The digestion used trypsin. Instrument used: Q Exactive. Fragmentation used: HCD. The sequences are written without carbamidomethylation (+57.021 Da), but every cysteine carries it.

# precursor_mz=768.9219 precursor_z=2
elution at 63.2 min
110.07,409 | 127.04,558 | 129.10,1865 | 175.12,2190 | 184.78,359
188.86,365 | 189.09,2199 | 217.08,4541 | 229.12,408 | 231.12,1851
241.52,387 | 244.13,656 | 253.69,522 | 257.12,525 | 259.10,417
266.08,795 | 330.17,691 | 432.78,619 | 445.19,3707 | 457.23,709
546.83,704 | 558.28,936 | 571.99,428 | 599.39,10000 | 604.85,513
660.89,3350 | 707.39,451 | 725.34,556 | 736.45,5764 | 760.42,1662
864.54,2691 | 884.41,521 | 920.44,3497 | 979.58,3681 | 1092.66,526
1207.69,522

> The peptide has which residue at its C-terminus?
Residue: arginine (R).

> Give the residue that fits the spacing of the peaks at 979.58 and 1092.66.
The observed gap, 113.08, agrees with the residue mass of leucine or isoleucine (L/I), 113.08.

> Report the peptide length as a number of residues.
13 residues long.

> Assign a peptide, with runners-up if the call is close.
#1 SELDIDKHPLTIR, probability 99%

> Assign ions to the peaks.
110.07  imm H
175.12  y1
189.09  a2
217.08  b2
229.12  int(LD)
244.13  int(DK)
330.17  b3
432.78  y7^2+
445.19  b4
457.23  int(LDID)
546.83  y9^2+
558.28  b5
599.39  y5
660.89  y11^2+
736.45  y6
760.42  prec-17^2+
864.54  y7
920.44  b8-18
979.58  y8
1092.66  y9
1207.69  y10

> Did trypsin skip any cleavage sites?
Yes, 1: after K7.

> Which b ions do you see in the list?
b2, b3, b4 and b5.

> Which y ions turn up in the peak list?
y1, y5, y6, y7, y8, y9, y10 and y11.